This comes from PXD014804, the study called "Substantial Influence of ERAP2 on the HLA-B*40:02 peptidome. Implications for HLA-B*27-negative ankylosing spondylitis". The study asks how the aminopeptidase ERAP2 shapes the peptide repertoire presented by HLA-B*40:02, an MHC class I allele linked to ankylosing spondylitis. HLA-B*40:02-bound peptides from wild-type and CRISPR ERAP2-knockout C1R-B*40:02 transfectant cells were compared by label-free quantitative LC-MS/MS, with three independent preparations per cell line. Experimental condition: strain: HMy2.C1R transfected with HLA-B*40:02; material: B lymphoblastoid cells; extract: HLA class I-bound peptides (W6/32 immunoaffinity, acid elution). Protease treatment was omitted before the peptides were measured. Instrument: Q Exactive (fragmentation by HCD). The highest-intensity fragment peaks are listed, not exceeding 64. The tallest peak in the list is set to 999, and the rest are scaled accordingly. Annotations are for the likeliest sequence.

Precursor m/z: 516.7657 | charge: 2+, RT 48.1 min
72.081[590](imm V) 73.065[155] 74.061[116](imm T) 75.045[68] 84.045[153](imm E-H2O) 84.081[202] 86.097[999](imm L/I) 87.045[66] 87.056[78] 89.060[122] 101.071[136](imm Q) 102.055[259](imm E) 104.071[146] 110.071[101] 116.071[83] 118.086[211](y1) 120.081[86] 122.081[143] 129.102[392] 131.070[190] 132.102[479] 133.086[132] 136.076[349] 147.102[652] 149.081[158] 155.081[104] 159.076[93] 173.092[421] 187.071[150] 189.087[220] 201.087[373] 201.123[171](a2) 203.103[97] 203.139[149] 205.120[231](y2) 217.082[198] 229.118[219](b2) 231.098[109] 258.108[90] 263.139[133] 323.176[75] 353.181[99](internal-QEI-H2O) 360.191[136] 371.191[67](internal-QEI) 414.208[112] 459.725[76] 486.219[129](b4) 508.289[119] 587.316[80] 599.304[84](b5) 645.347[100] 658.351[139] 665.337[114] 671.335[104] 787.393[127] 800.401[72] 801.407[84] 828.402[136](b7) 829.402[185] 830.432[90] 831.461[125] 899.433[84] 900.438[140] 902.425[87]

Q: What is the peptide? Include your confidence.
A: VEQEIQTSV
Conf.: 0.98
Competing matches: -

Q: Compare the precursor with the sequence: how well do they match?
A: The theoretical value, m/z 516.7640, yields a relative error of +3.2 ppm.

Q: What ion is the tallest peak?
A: The peak at m/z 86.097 is imm L/I: the immonium ion of leucine or isoleucine.